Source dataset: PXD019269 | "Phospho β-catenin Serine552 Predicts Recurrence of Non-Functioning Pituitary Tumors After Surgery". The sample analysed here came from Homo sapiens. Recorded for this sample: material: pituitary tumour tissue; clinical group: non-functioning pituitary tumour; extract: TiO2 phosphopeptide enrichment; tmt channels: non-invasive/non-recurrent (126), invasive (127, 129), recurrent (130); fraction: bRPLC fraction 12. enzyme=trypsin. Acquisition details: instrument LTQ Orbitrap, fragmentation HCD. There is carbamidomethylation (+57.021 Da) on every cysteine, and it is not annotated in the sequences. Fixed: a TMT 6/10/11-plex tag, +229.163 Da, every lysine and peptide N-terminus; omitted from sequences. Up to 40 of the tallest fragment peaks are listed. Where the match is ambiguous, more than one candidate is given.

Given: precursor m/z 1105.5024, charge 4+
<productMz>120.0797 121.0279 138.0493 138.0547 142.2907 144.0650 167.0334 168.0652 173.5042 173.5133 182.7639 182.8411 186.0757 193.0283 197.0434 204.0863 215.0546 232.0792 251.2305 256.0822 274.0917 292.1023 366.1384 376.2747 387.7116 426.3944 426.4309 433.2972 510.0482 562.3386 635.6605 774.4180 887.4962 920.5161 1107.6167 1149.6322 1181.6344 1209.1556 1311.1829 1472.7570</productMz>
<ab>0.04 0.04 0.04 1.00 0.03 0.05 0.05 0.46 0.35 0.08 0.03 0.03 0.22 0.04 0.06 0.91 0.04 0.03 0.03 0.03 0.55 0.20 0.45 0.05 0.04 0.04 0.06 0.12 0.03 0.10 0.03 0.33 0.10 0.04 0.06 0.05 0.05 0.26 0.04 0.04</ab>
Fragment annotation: y1 376.2747 | y2 433.2972 | y3 562.3386 | y5 774.4180 | y5++ 387.7116 | y6 887.4962 | y8 1181.6344 | HexNAc fragment 138.0547 | HexNAc fragment 144.0650 | HexNAc-2H2O 168.0652 | HexNAc-H2O 186.0757 | HexNAc 204.0863 | NeuAc-H2O 274.0917 | NeuAc 292.1023 | HexHexNAc 366.1384 | Y0++ 1107.6167 | Y1++ 1209.1556 | Y4++ 1472.7570 | imm F 120.0797
Top candidate: YLGN(HexNAc4Hex5NeuAc2)ATAIFFLPDEGK
Chance of being right: 90%
Molecular formula: C183[13C]8H298N26[15N]2O89
Theoretical neutral mass: 4417.9862 Da
Share of listed intensity explained: 81%
Bond coverage: 6 of 15
Protein: Alpha-1-antitrypsin (SERPINA1, P01009)
Residues: 268-283